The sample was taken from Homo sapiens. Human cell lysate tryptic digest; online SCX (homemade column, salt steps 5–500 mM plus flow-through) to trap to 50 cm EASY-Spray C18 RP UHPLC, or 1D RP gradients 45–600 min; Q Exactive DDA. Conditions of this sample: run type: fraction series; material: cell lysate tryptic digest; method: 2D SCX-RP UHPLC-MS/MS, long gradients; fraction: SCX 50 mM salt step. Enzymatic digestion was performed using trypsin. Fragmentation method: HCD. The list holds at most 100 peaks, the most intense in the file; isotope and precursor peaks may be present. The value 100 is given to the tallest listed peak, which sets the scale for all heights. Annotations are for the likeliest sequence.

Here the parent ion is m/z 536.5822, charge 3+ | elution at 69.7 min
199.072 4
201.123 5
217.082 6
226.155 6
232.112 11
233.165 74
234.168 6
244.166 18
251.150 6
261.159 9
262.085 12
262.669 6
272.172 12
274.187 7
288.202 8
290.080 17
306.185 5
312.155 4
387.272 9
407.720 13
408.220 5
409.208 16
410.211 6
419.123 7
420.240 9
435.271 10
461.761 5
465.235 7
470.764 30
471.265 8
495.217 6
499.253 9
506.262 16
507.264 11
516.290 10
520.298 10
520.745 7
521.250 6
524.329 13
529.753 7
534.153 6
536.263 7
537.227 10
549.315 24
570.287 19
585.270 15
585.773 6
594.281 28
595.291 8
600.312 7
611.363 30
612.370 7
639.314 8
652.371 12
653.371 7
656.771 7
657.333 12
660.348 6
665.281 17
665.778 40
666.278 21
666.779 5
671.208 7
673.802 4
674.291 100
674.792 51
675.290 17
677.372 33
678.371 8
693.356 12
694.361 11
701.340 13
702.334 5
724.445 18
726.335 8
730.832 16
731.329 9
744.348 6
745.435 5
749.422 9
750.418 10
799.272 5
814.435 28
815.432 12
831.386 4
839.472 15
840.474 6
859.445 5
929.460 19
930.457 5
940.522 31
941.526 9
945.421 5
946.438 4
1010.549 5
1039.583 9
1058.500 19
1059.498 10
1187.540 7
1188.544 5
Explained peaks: a2 233.165 | a2 iso1 234.168 | b2 261.159 | int. C[+57.0215]E-CO 262.085 | y2 288.202 | int. C[+57.0215]E 290.080 | y6^2 407.720 | y6^2 iso1 408.220 | int. C[+57.0215]EQ[+0.9840] 419.123 | y3 435.271 | y7^2 465.235 | y8-H2O^2 520.745 | y8-H2O^2 iso1 521.250 | y8^2 529.753 | int. C[+57.0215]EQ[+0.9840]D 534.153 | y4 549.315 | y9-H2O^2 585.270 | y9-H2O^2 iso1 585.773 | y9^2 594.281 | y5-NH3 660.348 | y10-H2O^2 665.281 | y10-NH3^2 665.778 | y10-NH3^2 iso1 666.278 | y10-NH3^2 iso2 666.779 | y10^2 674.291 | y10^2 iso1 674.792 | y10^2 iso2 675.290 | y5 677.372 | y5 iso1 678.371 | y11^2 730.832 | y11^2 iso1 731.329 | y6 814.435 | y6 iso1 815.432 | y7 929.460 | y7 iso1 930.457 | y8 1058.500 | y8 iso1 1059.498 | y9 1187.540 | y9 iso1 1188.544
ID: FIC[+57.0215]EQ[+0.9840]DHQNFLR
P(correct): 99%
Calculated mass: 1606.7198 Da; Mass error: +3.1 ppm; Explained intensity: 54%; Organism: Homo sapiens; Precursor neutral mass: 1606.725 Da; Order not shown by the fragments: L11-R12